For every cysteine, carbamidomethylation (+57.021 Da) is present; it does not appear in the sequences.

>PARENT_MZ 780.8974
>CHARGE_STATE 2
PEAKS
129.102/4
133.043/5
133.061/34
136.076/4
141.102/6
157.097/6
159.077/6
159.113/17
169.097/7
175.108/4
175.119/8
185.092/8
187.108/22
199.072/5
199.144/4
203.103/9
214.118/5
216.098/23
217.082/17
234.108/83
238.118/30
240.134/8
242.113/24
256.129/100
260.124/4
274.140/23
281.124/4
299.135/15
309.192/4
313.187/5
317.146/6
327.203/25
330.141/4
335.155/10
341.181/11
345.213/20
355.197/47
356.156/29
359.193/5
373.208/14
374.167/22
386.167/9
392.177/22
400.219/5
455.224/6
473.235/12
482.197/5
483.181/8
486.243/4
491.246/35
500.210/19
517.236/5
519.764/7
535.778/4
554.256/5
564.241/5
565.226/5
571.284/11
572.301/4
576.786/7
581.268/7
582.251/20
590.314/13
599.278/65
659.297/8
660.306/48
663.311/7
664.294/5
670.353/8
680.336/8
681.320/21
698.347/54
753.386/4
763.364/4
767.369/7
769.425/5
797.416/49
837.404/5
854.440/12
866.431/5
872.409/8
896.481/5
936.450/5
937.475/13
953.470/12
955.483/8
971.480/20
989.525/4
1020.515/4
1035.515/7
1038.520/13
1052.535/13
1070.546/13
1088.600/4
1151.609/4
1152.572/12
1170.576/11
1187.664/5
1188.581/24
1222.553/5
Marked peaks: 129.102 int(VG-CO), 133.061 y1+, 157.097 int(VG), 159.077 int(GT), 159.113 a2+, 169.097 b2-H2O+, 175.108 int(TT-CO), 185.092 int(PS), 187.108 b2+, 199.144 int(VV), 203.103 int(TT), 214.118 int(NV), 216.098 y2-H2O+, 217.082 y2-NH3+, 234.108 y2+, 242.113 int(GTT-H2O), 256.129 b3-H2O+, 260.124 int(GTT), 274.140 b3+, 281.124 int(PSN-H2O), 299.135 int(PSN), 313.187 int(NVV), 317.146 y3-H2O+, 335.155 y3+, 345.213 a4+, 355.197 b4-H2O+, 359.193 int(VGTT), 373.208 b4+, 374.167 y4-H2O+, 386.167 int(PSNS), 392.177 y4+, 400.219 int(SNVV), 473.235 y5-H2O+, 491.246 y5+, 500.210 int(PSNSN), 572.301 y6-H2O+, 590.314 y6+, 599.278 int(PSNSNV), 872.409 b9+, 953.470 b10-H2O+, 971.480 b10+, 1052.535 b11-H2O+, 1070.546 b11+, 1151.609 b12-H2O+, 1170.576 y12-H2O+, 1188.581 y12+
Interpretation: VSSVPSNSNVVVGTTN 99%
Mods: none; Formula: C64H109N19O26; Calculated mass: 1559.7791 Da; Precursor mass error: +0.7 ppm; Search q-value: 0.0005; From protein: Keratin, type II cuticular Hb6 (KRT86, O43790); Protein positions: 453-468; Measured neutral mass: 1559.780 Da; Peptide ends: one end was not made by the enzyme; Order not fixed by the main ion series: V1-S2, P5-N9

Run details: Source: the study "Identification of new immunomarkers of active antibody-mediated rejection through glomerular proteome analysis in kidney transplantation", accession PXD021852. The sample derives from Homo sapiens. The sample: material: laser-microdissected glomeruli from FFPE kidney allograft biopsy. For digestion, trypsin was used. What were the spectra measured on? Orbitrap Fusion Lumos.